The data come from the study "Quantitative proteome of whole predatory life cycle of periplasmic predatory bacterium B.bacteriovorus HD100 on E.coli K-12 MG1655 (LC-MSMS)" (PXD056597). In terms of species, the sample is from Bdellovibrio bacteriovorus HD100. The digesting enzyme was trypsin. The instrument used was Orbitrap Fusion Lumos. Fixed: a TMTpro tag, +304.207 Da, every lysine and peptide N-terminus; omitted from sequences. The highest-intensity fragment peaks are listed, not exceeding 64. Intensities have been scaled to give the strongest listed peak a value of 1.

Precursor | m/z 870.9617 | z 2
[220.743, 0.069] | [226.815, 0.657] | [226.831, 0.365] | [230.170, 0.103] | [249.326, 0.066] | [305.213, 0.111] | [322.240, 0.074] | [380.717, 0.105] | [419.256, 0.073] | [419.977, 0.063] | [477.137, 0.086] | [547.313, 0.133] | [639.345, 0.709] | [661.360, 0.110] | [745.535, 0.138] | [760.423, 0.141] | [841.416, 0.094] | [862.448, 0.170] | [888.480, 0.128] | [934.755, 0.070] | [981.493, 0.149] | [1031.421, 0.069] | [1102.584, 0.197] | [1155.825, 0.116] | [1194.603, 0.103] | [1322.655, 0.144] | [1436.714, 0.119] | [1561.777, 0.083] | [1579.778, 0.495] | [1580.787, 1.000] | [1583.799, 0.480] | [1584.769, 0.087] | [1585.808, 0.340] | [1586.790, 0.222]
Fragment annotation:
* 639.345 = y5
* 981.493 = y8 +QVD
* 1194.603 = y10 +NV
* 1322.655 = y11 +Q
* 419.256 = b1 +N
* 547.313 = b2 +Q
* 661.360 = b3 +N
* 760.423 = b4 +V
* 888.480 = b5 +Q
* 1102.584 = b7 +VD
* 862.448 = prec-NH3 2+
* 305.213 = tag ion
Top hit: NQNVQVDLYTSR (prob. 0.99)
Mods: only the fixed ones; Molecular formula: C68[13C]7H122N20[15N]2O25; Error: -2.2 ppm; Share of listed intensity explained: 31%; Cleavages seen: 6 of 11